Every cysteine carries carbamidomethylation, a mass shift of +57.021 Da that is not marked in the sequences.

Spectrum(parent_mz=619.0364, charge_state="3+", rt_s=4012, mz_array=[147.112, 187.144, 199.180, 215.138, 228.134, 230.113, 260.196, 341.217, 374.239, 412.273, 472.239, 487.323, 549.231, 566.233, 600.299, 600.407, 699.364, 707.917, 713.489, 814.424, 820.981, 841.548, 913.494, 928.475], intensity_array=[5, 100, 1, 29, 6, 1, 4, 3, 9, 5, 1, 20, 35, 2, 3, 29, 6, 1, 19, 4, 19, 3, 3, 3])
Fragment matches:
y1 147.112
y2 260.196
y3 374.239
y4 487.323
y5 600.407
y6 713.489
y7 841.548
y15(2+) 820.981
b2 215.138
b8 814.424
b9 913.494
a2 187.144
int. LN 228.134
int. TQ 230.113
int. ILN 341.217
int. VKED 472.239
Likeliest peptide: TIAGVKEDVTQIILNIK (0.99)
Molecular formula: C83H147N21O26
Monoisotopic mass: 1854.0826 Da
Precursor error: +2.6 ppm
Bonds covered: 10 of 16
Order not fixed by the main ion series: T1-I2, A3-D8

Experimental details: The protease used was trypsin. MS/MS acquired on Q Exactive.